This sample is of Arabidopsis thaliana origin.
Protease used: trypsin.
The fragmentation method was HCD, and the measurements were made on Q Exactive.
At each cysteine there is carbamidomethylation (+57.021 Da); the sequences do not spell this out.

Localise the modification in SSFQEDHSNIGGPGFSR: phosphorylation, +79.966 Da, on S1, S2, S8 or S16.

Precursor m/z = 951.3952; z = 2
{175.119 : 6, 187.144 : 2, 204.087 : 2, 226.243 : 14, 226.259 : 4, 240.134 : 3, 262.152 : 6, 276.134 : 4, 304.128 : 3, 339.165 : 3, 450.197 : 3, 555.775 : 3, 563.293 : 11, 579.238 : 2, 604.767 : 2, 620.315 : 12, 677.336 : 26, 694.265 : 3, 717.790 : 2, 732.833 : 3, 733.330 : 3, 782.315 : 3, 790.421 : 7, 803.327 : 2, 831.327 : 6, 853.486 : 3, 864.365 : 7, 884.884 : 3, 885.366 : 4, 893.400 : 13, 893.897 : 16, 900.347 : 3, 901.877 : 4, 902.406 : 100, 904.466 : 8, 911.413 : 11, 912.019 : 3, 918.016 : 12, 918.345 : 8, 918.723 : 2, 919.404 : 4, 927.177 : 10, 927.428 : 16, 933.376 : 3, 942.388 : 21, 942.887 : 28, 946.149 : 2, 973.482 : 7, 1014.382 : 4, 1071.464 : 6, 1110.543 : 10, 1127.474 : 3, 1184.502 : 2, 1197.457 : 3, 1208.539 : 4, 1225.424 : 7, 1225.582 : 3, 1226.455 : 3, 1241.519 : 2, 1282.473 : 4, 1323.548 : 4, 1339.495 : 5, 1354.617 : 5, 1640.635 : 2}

Ion evidence (b7 at 831.327, y15^2+ at 864.365 and y10 at 1071.464) fits S8, not S2. Judged by b7 at 831.327, y15^2+ at 864.365 and y10 at 1071.464, the fit is to S8 and not to S1. y5 at 563.293, y6 at 620.315 and y7 at 677.336 will fit S8 but will not fit S16. The position is S8, as in SSFQEDHS[Phospho]NIGGPGFSR.

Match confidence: 0.99
Marked peaks: p-H3PO4^2+ (902.406), p-NH3^2+ (942.887), y7 (677.336), p-H2O^2+ (942.388), y6 (620.315), y5 (563.293), y11-H3PO4 (1110.543), y9 (904.466), y10-H3PO4 (973.482), y8 (790.421), y15^2+ (864.365), b7 (831.327), y10 (1071.464), y1 (175.119), y2 (262.152), y13-H3PO4 (1354.617), b12 (1339.495), b11 (1282.473), FQ internal (276.134), y12 (1323.548), b9-H3PO4 (1014.382), b3-H2O (304.128), y12-H3PO4 (1225.582), b8-H3PO4 (900.347), b6 (694.265), b4 (450.197), b10-H3PO4 (1127.474), y14-NH3^2+ (782.315), y11-H3PO4^2+ (555.775), b12-H3PO4 (1241.519), b5 (579.238), a7 (803.327), b15 (1640.635), y13-H2O^2+ (717.790), y11^2+ (604.767), b11-H3PO4 (1184.502)